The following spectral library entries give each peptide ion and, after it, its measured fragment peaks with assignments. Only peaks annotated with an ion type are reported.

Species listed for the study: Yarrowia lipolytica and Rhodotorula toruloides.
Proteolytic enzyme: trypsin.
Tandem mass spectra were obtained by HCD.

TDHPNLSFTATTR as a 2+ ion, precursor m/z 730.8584
[110.071,25] Imm-H
[175.118,4] y1
[212.102,5] int(PN)
[235.117,4] int(HP)
[253.092,3] int(DH)
[325.186,3] int(PNL)
[326.144,2] a3
[331.150,2] b6-NH3^2+
[336.129,12] b3-H2O
[354.140,37] b3
[549.295,4] y5
[554.293,7] y10^2+
[565.233,2] b5
[613.816,15] y11-H2O^2+
[622.821,16] y11^2+
[678.321,2] b6
[696.365,5] y6
[721.852,12] precursor-H2O^2+
[783.396,15] y7
[896.482,8] y8
[993.498,2] y9-NH3
[1010.522,15] y9
[1089.565,3] y10-H2O
[1090.555,3] y10-NH3
[1107.574,100] y10
Confidence: 0.99

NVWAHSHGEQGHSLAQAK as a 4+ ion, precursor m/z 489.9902
[110.070,11] Imm-H
[129.101,5] y1-H2O
[147.112,5] y1
[159.091,10] Imm-W
[186.123,57] a2
[214.118,8] b2
[218.149,4] y2
[377.713,6] y7^2+
[417.245,5] y4
[461.479,4] y17^4+
[496.242,28] y14^3+
[519.922,31] y15^3+
[530.328,4] y5
[563.286,8] y11^2+
[581.948,100] y16^3+
[614.970,8] y17^3+
[617.361,14] y6
[631.815,10] y12^2+
[675.331,18] y13^2+
[743.859,11] y14^2+
[779.374,9] y15^2+
Confidence: 0.99